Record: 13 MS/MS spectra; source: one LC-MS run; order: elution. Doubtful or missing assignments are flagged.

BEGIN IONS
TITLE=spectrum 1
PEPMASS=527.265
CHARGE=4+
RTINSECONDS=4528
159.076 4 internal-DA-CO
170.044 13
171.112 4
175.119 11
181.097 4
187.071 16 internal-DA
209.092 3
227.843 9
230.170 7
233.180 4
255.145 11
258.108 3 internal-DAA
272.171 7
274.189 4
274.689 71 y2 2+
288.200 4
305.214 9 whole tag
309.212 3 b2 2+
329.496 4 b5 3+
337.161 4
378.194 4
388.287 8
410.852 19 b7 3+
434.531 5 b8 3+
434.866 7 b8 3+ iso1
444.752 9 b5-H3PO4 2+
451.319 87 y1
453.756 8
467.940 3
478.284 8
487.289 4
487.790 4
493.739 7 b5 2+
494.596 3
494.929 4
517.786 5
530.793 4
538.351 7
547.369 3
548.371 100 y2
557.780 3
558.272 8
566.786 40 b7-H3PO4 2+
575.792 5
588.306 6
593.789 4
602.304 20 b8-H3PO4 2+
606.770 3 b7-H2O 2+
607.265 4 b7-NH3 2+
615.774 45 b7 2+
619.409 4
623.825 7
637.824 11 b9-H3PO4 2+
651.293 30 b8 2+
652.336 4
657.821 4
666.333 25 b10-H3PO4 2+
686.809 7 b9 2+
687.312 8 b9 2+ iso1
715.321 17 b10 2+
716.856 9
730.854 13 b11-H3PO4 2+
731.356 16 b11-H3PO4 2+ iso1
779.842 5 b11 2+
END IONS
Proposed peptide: (tmtpro)-RRSS(ph)DEDAAGEPK(tmtpro) (50%); (tmtpro)-RRS(ph)SDEDAAGEPK(tmtpro) (50%)

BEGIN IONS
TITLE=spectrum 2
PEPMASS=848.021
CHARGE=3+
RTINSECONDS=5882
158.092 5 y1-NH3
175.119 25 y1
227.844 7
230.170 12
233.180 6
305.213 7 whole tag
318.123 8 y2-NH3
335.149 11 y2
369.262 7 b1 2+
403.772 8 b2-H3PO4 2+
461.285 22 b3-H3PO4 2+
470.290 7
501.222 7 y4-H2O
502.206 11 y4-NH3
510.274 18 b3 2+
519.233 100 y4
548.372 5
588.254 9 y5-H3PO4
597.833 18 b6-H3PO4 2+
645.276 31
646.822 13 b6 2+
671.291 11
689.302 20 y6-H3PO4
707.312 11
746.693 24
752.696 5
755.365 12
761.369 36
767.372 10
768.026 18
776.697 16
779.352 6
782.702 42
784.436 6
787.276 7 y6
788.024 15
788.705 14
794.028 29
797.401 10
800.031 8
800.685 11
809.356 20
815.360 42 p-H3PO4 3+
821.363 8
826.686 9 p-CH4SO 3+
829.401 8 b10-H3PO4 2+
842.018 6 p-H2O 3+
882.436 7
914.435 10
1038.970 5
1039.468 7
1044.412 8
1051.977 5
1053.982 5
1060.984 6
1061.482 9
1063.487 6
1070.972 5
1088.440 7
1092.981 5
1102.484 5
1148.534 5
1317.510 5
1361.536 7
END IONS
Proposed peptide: (tmtpro)-K(tmtpro)S(ph)DASDM(ox)NSDTS(ph)PSC(cam)R (98%)
Bonds covered: 7 of 15

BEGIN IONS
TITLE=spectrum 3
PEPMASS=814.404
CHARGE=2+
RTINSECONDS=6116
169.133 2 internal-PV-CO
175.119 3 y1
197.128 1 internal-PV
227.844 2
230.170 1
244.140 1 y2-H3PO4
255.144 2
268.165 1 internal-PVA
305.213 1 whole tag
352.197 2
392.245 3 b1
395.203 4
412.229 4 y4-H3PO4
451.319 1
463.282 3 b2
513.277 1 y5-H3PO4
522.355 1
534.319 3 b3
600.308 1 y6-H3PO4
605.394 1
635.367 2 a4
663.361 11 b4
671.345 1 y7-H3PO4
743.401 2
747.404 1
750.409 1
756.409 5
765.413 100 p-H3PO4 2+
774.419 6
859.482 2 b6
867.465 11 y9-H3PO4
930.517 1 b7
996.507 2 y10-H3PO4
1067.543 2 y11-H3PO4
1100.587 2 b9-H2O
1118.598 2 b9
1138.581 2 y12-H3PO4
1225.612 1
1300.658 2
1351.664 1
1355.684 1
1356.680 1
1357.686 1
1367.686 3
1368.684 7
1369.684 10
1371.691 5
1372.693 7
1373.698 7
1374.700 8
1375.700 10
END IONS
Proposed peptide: (tmtpro)-SAAEPVASTPAS(ph)R (98%)
Bonds covered: 8 of 12
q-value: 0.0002

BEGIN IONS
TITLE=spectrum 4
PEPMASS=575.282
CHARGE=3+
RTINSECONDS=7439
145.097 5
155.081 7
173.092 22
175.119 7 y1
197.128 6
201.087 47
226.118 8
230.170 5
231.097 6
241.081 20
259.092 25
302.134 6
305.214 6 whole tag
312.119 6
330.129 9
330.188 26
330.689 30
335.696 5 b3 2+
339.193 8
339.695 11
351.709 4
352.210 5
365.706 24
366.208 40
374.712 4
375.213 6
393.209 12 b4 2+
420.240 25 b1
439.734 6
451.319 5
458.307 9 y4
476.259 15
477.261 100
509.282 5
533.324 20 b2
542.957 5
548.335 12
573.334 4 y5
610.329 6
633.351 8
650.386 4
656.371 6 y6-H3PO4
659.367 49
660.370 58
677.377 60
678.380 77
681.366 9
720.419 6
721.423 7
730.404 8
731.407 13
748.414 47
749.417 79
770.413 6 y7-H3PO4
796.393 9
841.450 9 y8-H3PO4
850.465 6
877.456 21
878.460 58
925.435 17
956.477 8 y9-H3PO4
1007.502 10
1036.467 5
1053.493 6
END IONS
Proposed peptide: (tmtpro)-DLHDANT(ph)DLIGR (90%)
Bonds covered: 7 of 11
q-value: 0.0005

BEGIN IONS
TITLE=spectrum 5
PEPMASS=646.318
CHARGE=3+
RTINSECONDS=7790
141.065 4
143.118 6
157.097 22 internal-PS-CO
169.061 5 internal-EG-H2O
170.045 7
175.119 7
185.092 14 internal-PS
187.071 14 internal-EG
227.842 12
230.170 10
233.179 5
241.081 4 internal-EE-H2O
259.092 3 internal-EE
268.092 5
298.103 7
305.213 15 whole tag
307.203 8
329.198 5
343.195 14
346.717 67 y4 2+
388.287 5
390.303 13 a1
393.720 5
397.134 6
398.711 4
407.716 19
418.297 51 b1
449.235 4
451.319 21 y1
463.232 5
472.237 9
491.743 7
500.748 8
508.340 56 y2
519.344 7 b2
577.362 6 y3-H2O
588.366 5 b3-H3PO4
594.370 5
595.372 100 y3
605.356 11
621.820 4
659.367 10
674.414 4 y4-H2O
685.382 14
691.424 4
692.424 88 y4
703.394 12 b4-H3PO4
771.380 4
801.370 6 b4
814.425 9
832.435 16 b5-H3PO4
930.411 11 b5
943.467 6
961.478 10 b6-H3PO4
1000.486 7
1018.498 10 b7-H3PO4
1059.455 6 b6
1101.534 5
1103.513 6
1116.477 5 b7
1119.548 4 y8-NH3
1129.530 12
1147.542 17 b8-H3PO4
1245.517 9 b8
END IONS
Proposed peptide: (tmtpro)-LTS(ph)DEEGEPSGK(tmtpro) (98%)
Bonds covered: 10 of 11
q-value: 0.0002

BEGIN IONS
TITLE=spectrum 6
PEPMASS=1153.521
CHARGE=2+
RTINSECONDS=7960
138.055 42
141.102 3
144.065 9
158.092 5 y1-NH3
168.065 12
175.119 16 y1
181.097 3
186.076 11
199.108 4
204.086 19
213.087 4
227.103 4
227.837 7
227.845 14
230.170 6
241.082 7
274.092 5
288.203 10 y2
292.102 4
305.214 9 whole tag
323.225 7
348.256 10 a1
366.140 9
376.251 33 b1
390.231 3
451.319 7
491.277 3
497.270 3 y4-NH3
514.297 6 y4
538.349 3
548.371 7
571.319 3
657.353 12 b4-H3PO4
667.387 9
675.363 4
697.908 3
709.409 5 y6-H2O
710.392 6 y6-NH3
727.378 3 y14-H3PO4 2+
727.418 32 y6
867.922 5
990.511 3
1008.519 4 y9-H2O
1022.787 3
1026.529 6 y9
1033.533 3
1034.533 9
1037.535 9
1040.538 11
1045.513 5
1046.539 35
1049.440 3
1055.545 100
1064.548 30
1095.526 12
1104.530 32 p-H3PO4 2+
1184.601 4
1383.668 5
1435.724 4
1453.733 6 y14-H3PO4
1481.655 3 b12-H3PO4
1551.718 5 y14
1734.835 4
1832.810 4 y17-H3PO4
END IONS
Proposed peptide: (tmtpro)-APS(ph)DSSLGT(ph)PSDGRPELR (35%); (tmtpro)-APS(ph)DS(ph)SLGTPSDGRPELR (20%); (tmtpro)-APS(ph)DSS(ph)LGTPSDGRPELR (20%); (tmtpro)-APSDS(ph)SLGT(ph)PSDGRPELR (5%); none of these (20%)

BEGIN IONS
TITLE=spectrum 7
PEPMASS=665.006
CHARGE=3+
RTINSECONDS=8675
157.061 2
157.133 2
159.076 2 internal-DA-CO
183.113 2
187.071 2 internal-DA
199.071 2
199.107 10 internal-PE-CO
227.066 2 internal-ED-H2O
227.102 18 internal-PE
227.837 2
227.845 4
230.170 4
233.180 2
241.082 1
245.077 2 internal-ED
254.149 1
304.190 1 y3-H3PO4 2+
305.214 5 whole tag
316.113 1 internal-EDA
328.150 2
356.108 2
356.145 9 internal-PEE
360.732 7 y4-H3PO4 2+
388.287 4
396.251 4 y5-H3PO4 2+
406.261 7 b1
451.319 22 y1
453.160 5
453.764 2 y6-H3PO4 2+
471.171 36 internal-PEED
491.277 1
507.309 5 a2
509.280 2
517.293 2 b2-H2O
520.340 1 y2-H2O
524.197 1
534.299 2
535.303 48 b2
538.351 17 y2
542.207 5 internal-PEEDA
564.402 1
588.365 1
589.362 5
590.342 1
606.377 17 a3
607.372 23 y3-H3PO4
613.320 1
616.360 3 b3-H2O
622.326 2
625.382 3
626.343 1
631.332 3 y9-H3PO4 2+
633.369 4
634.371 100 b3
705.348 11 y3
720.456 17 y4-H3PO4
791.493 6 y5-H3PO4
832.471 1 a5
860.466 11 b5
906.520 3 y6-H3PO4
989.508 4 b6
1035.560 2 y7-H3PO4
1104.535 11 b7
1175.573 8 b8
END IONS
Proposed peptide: (tmtpro)-TEVPEEDALS(ph)SK(tmtpro) (98%)
Bonds covered: 10 of 11
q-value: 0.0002

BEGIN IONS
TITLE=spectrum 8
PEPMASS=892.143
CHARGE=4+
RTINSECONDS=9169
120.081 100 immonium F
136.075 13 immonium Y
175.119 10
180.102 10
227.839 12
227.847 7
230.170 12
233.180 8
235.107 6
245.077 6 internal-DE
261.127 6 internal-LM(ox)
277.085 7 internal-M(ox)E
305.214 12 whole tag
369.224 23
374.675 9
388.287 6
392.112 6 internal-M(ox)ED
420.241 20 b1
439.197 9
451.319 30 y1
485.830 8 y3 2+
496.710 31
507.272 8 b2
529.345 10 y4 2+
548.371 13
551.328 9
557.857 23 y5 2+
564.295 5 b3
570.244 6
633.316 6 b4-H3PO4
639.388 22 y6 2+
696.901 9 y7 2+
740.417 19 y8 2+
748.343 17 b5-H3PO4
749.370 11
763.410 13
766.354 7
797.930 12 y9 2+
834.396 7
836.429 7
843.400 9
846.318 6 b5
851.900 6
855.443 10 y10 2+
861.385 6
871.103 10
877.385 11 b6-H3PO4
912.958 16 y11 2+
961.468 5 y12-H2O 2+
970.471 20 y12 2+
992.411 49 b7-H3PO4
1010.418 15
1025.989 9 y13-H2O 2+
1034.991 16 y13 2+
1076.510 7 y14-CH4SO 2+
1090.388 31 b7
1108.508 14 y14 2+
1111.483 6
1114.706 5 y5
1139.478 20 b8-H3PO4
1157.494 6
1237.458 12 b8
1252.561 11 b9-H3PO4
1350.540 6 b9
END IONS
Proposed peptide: (tmtpro)-DSGS(ph)DEDFLM(ox)EDDDDSDYGSSK(tmtpro)K(tmtpro) (99%)
Bonds covered: 19 of 22
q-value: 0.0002

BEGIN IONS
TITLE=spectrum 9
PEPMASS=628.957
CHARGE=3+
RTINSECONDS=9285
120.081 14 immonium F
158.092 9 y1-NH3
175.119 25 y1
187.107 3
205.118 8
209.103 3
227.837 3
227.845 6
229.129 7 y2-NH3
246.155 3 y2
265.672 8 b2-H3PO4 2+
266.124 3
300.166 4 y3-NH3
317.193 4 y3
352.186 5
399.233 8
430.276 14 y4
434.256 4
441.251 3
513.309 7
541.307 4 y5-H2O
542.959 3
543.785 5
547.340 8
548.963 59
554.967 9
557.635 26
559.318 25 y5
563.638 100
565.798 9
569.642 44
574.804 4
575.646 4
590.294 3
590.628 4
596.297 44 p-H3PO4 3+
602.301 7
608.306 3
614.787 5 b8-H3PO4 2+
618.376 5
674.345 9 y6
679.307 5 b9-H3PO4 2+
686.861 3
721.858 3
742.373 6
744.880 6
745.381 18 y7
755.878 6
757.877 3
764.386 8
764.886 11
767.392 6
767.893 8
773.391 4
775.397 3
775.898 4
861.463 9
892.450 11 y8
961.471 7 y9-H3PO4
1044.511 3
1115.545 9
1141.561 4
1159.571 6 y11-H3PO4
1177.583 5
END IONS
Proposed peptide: (tmtpro)-S(ph)RPTS(ph)FADELAAR (90%); (tmtpro)-S(ph)RPT(ph)SFADELAAR (5%)
Bonds covered: 8 of 12

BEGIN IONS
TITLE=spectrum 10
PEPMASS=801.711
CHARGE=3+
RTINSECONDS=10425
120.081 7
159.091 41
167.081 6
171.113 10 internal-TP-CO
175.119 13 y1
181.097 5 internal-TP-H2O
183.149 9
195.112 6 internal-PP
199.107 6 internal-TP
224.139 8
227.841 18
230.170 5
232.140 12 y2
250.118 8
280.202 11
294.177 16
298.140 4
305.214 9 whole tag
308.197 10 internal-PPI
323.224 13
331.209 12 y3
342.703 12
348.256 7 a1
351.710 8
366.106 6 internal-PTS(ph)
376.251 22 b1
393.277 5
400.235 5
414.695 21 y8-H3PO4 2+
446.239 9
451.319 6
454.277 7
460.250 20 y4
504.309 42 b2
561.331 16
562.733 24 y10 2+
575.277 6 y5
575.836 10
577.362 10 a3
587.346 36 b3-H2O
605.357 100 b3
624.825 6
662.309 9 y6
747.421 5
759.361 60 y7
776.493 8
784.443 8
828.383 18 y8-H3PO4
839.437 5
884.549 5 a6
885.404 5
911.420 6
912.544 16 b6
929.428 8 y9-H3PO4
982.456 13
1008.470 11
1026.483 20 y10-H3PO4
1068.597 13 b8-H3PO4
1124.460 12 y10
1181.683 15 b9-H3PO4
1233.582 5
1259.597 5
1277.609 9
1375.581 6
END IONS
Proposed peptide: (tmtpro)-AQTPPISS(ph)LPTS(ph)PSDEVGR (60%); (tmtpro)-AQTPPIS(ph)SLPTS(ph)PSDEVGR (40%)

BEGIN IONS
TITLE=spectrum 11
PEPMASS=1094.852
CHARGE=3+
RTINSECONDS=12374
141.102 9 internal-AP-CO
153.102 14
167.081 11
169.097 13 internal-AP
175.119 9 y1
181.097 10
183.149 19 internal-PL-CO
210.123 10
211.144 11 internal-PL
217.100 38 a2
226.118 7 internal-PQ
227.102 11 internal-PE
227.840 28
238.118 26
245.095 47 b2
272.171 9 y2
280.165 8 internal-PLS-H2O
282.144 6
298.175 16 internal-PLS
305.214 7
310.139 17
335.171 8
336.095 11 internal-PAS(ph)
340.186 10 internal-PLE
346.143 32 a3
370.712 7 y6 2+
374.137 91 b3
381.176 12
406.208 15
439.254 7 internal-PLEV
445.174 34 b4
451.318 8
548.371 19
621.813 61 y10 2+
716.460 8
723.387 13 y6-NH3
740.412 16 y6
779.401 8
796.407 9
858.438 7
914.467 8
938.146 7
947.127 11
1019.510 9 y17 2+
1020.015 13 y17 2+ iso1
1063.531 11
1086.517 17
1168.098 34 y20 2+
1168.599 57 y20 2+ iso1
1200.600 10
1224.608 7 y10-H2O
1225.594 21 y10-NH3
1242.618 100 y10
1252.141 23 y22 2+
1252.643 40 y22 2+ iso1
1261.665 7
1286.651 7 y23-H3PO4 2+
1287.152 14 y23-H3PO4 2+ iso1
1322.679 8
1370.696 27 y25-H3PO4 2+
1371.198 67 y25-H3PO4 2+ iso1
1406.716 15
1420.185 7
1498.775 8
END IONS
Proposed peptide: (ac)-MAEAPAS(ph)PAPLSPLEVELDPEFEPQSRPR (90%)
Bonds covered: 10 of 28
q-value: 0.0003

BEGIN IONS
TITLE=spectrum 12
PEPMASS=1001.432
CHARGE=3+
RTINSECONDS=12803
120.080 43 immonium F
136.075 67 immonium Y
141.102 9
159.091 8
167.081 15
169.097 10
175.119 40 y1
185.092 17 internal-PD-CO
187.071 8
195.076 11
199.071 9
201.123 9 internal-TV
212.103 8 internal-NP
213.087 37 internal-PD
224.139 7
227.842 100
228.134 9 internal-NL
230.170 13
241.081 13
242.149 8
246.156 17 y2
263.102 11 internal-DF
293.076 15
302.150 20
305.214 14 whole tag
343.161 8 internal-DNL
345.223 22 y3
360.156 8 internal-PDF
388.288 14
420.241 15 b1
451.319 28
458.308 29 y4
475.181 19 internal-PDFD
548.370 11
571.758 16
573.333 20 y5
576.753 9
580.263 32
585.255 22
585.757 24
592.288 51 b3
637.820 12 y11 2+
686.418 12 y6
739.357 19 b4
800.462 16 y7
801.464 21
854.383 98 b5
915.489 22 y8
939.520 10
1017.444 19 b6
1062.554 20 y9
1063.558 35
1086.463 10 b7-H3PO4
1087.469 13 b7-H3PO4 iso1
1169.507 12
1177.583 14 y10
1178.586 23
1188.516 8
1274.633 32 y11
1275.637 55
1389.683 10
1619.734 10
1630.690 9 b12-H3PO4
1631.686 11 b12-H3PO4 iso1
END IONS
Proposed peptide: (tmtpro)-DGDFDYS(ph)TVDDNPDFDNLDIVAR (75%); (tmtpro)-DGDFDYST(ph)VDDNPDFDNLDIVAR (25%)

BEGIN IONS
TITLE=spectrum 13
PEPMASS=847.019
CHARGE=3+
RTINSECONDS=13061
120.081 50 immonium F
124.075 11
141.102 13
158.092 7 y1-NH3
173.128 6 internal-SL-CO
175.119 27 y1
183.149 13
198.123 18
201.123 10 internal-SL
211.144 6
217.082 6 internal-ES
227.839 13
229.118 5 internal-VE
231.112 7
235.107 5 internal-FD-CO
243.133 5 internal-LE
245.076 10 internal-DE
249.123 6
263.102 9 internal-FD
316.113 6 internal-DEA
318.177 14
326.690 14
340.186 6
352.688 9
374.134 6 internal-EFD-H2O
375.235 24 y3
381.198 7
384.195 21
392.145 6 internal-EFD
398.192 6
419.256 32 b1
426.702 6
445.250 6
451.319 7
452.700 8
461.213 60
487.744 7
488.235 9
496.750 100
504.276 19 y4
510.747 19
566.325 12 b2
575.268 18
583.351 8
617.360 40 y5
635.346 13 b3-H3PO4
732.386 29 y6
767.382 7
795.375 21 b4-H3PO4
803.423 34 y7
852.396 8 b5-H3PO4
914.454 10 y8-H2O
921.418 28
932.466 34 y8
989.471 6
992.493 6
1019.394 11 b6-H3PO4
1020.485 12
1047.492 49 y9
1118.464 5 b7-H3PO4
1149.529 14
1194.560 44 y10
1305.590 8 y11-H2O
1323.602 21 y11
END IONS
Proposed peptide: (tmtpro)-NFS(ph)C(cam)GS(ph)VEFDEADLESLR (99%)
Bonds covered: 12 of 17
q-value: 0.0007

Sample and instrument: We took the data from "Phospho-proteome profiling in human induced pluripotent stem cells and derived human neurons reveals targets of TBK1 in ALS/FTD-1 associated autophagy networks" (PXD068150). Organism of origin: Homo sapiens. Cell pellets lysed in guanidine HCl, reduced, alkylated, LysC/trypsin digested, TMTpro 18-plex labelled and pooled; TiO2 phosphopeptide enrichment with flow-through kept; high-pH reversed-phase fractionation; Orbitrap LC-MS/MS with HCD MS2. Sample conditions: method: TMTpro 18-plex, Orbitrap HCD MS2. The digestion used trypsin. Fragmented using HCD.